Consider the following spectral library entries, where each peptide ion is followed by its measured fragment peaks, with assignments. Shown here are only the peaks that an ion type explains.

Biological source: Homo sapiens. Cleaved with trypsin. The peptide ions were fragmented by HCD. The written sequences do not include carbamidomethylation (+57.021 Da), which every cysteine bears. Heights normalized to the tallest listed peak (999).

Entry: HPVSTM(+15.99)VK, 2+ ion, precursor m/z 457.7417
110.071 999 Imm-H
129.102 89 y1-H2O
130.086 63 y1-NH3
147.113 91 y1
169.133 131 int. PV-CO
197.129 45 int. PV
235.119 142 b2
246.181 29 y2
284.160 18 int. PVS
316.177 52 b3-H2O
326.151 18 b6-H2O++
329.219 19 y3-CH4SO
357.213 41 y7-CH4SO++
389.212 74 y7++
393.216 28 y3
425.742 57 parent-CH4SO++
430.266 17 y4-CH4SO
448.737 81 parent-H2O++
494.265 22 y4
504.258 39 b5-H2O
517.298 93 y5-CH4SO
532.245 32 int. PVSTM(+15.99)
581.296 136 y5
616.365 68 y6-CH4SO
631.313 17 int. PVSTM(+15.99)V
651.292 27 b6-H2O
669.306 18 b6
680.365 88 y6
713.419 255 y7-CH4SO
777.416 153 y7
P(correct): 0.99

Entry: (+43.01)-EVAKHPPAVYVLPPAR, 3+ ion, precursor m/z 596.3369
110.071 245 Imm-H
136.076 999 Imm-Y
145.061 77 a1
173.055 234 b1
175.119 264 y1
220.635 88 y4++
272.125 89 b2
343.208 87 y3
423.236 119 y4-NH3
440.262 504 y4
553.348 248 y5
590.302 153 b5-H2O
652.412 141 y6
815.478 161 y7
1179.682 63 y11
P(correct): 0.85

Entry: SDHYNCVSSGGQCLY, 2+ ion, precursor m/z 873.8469
110.071 337 Imm-H
133.043 639 Imm-C(cam)
136.075 561 Imm-Y
243.109 281 int. GGQ
295.166 327 y2
340.125 534 b3
617.230 456 b5
777.261 633 b6
876.328 999 b7
963.362 448 b8
1164.445 317 b11
1292.494 403 b12
P(correct): 0.99

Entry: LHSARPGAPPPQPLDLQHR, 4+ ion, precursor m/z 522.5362
110.071 173 Imm-H
175.119 124 y1
223.156 47 a2
226.120 39 int. PQ
251.150 154 b2
295.150 36 y2-NH3
312.178 37 y2
326.170 56 int. PLD
386.716 59 b8-H2O++
395.719 999 b8++
435.242 43 b9-H2O++
439.744 51 y7++
440.239 57 y3
444.245 494 b9++
492.772 192 b10++
605.328 36 b12++
668.347 268 y5
781.431 100 y6
790.433 174 b8
878.483 427 y7
989.514 37 y8-NH3
P(correct): 0.99